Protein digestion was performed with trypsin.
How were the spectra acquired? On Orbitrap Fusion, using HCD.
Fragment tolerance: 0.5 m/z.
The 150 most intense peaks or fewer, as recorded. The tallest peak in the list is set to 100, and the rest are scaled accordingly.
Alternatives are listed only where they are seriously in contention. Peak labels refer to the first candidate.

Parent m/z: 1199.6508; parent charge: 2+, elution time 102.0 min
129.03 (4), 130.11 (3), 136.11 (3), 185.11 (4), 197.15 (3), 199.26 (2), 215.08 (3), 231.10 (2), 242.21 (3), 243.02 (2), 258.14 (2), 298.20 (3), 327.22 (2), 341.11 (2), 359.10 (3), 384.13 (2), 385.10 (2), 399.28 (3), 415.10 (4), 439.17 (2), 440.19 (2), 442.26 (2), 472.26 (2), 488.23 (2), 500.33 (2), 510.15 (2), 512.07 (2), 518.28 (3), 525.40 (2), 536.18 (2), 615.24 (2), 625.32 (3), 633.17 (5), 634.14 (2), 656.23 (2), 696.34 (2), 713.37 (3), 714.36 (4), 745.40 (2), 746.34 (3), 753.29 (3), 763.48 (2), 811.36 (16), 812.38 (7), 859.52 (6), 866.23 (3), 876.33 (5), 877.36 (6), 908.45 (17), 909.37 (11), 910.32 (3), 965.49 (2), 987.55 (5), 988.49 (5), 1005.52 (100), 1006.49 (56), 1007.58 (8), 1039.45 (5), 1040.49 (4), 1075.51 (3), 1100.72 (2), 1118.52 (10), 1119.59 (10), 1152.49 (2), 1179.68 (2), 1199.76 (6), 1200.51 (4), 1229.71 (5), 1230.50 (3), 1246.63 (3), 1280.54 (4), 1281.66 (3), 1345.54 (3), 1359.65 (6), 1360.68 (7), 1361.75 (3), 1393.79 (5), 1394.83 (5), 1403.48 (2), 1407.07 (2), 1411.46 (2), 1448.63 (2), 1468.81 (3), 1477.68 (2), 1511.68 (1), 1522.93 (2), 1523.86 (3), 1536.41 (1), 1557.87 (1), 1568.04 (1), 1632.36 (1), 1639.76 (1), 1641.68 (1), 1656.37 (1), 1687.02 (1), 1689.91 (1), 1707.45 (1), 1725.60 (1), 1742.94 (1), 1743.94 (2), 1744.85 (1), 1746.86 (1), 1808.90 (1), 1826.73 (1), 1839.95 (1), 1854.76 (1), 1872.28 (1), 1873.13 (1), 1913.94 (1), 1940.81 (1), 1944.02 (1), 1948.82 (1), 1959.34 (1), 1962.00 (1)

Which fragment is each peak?
488.23 → y4
714.36 → y6 +PE
811.36 → y7 +P
908.45 → y8 +P
1005.52 → y9 +P
1118.52 → y10 +L
1246.63 → y11 +Q
1359.65 → y12 +L
185.11 → b2 +LA
298.20 → b3 +L
399.28 → b4 +T
656.23 → b6 +EQ
713.37 → b7 +G
876.33 → b8 +Y
1039.45 → b9 +Y
1152.49 → b10 +L
1280.54 → b11 +Q
1393.79 → b12 +L
129.03 → y1-H2O
987.55 → y9-H2O
510.15 → b5-H2O
500.33 → a5
136.11 → imm. Y
812.38 → y7 iso1
909.37 → y8 iso1
1006.49 → y9 iso1
1281.66 → b11 iso1

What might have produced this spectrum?
LALTEQGYYLQLPPPPEDLLK (very high, 99%)

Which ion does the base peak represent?
The peak at m/z 1005.52 comes from y9, that is, the last 9 residues (PPPPEDLLK), charge 1+.